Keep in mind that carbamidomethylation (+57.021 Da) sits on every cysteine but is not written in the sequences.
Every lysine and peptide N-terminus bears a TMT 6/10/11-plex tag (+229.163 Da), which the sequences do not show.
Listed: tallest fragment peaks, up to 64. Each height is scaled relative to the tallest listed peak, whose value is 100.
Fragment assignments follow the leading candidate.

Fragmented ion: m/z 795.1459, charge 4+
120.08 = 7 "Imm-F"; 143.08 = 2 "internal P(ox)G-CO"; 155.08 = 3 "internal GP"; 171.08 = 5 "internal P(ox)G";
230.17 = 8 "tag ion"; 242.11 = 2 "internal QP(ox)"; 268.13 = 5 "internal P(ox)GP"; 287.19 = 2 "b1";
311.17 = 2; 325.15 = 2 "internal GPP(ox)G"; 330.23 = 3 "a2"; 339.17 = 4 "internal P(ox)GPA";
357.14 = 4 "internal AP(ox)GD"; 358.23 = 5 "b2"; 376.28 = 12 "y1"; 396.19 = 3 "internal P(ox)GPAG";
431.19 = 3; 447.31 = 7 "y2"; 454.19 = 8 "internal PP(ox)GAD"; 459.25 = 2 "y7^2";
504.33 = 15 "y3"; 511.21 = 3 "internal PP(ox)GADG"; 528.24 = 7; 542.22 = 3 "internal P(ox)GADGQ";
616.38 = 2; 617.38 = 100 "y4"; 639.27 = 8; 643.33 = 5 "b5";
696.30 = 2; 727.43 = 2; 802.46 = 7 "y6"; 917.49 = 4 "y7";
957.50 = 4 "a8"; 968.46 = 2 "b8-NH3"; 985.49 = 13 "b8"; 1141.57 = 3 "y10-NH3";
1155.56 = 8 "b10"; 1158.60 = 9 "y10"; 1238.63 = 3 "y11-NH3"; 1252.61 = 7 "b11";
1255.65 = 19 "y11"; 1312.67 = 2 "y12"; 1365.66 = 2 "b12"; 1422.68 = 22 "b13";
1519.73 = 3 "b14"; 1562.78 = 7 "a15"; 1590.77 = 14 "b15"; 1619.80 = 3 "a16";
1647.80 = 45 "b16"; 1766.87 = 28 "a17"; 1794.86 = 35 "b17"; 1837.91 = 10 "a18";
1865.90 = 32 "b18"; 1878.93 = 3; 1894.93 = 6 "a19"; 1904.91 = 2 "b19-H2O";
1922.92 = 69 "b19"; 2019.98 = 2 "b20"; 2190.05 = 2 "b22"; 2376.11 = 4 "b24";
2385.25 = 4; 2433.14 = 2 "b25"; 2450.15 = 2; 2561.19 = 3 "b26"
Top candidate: GAP(ox)GDRGEP(ox)GPP(ox)GPAGFAGPP(ox)GADGQP(ox)GAK
Certainty: 70%

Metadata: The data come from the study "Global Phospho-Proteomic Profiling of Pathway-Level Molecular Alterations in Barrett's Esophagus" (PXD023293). Sample species: Homo sapiens. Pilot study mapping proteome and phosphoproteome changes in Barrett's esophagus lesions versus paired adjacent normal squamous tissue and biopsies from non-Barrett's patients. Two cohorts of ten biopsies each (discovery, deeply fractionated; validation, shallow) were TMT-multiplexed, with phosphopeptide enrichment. Recorded for this sample: material: esophageal biopsy; multiplexed: Barrett's esophagus, paired adjacent normal and non-Barrett's control biopsies. The digest was prepared with trypsin. What were the spectra measured on? Q Exactive HF-X. Fragments with a clear isotope pattern were recalculated as singly charged ions.